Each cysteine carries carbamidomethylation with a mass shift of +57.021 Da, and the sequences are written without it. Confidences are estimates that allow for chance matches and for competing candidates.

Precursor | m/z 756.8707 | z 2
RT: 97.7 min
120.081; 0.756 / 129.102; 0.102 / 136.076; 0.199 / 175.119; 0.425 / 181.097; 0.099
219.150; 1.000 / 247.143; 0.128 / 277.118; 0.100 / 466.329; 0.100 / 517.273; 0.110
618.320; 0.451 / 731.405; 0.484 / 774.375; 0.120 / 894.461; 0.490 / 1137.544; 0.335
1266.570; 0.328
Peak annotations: 120.08 [immonium F] | 136.08 [immonium Y] | 175.12 [y1] | 219.15 [a2] | 247.14 [b2] | 277.12 [internal FE] | 517.27 [y4] | 618.32 [y5] | 731.41 [y6] | 894.46 [y7] | 1137.54 [y9]
Sequence: VFENEYITNIDR - 0.99
PTMs: none; Theoretical neutral mass: 1511.7256 Da; Error: +0.8 ppm; Intensity explained: 86%; Bonds covered: 7 of 11; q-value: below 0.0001; From protein: glutamate synthase (NADH) (CELE_W07E11.1, K8F7V7); Position in protein: 1303-1314; Protein's organism: Caenorhabditis elegans; Neutral mass: 1511.727 Da; Order not fixed by the main ion series: V1-F2, N4-E5, N9-D11

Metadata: This one is from Caenorhabditis elegans. Conditions of this sample: material: whole animals, neuronal proteins labelled by TurboID; genotype: pan-neuronal pkc-1(A160E) gain of function; pan-neuronal TurboID; time: young adult; extract: streptavidin-enriched proteins, total peptides. The protein sample was treated with trypsin for digestion. The fragmentation method was HCD, and the measurements were made on Q Exactive HF.